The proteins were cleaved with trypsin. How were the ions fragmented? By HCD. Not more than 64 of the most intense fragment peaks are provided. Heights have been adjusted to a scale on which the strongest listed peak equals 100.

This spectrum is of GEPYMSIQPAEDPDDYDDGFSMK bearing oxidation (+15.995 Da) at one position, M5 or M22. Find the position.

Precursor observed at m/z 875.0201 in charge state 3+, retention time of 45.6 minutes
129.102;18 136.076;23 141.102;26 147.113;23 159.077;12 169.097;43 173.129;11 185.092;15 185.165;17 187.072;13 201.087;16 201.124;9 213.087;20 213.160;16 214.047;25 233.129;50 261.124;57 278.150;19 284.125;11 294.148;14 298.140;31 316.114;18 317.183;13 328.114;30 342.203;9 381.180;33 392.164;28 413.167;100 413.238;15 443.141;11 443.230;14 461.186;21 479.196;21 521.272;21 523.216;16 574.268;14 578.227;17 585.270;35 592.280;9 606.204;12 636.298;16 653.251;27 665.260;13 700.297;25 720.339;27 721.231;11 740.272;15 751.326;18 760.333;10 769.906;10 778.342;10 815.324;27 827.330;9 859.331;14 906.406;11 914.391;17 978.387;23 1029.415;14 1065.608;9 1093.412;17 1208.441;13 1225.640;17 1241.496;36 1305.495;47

Ion(s) y3 at 381.180, y5 at 585.270 and y11 at 1305.495: match for M22, no match for M5. The modification resides on M22; written in full, GEPYMSIQPAEDPDDYDDGFSM[+15.9949]K.

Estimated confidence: high
Annotated peaks: 129.10 y1-H2O | 136.08 imm(Y) | 147.11 y1 | 159.08 a2 | 187.07 b2 | 284.13 b3 | 294.15 y2 | 298.14 internal PAE | 316.11 internal AED | 317.18 y3-CH4SO | 328.11 internal DPD | 381.18 y3 | 392.16 internal PYM | 413.17 internal PAED | 443.14 internal DPDD | 479.20 internal PYMS | 521.27 y5-CH4SO | 578.23 b5 | 585.27 y5 | 592.28 internal PYMSI | 606.20 internal PDDYD | 636.30 y6-CH4SO | 653.25 y11(2+) | 665.26 b6 | 700.30 y6 | 720.34 internal PYMSIQ | 721.23 internal PDDYDD | 751.33 y7-CH4SO | 760.33 b7-H2O | 778.34 b7 | 815.32 y7 | 827.33 y15-CH4SO(2+) | 859.33 y15(2+) | 906.41 b8 | 914.39 y8-CH4SO | 978.39 y8 | 1029.42 y9-CH4SO | 1093.41 y9 | 1208.44 y10 | 1241.50 y11-CH4SO | 1305.50 y11